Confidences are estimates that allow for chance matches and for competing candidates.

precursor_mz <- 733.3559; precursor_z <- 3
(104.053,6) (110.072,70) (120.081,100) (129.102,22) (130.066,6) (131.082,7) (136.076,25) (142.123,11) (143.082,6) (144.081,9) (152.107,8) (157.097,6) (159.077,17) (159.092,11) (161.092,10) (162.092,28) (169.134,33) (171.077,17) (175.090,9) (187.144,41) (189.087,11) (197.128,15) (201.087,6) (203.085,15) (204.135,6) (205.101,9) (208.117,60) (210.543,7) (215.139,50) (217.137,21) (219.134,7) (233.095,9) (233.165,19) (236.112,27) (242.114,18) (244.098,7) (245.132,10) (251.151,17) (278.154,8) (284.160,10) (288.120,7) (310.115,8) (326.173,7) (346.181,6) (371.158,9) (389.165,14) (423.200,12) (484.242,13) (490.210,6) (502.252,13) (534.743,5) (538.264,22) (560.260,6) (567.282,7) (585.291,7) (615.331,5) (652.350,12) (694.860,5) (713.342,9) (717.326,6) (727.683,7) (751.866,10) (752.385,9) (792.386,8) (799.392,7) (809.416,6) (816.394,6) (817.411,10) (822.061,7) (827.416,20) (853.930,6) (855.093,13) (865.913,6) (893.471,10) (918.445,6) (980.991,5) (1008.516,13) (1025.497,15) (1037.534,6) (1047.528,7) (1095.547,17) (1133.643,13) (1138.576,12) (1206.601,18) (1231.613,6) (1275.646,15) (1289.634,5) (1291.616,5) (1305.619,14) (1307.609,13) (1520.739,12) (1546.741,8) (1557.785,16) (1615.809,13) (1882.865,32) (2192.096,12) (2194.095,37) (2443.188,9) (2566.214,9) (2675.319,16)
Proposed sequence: TN(deam)GKREETWSDQILNFMK (60%)
Neutral mass: 2197.046 Da
Labelled peaks: imm. M 104.053 | imm. F 120.081 | y(1)-H2O+ 129.102 | imm. W 159.092 | a(2)+ 189.087 | y(2)+ 278.154 | y(5)+ 652.350 | b(12)++ 717.326 | prec-NH3+++ 727.683 | b(7)+ 816.394 | y(8)+ 1008.516 | y(9)+ 1095.547 | b(13)+ 1546.741

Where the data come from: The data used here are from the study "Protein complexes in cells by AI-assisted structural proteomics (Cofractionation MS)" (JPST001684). The sample material stems from Bacillus subtilis subsp. subtilis str. 168. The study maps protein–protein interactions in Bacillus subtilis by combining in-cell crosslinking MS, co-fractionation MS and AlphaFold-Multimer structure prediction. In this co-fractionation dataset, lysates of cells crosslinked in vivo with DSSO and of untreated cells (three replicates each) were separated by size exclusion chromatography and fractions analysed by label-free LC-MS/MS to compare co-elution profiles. Sample conditions: strain: 168. Protease for the digest: trypsin. Recorded on Q Exactive.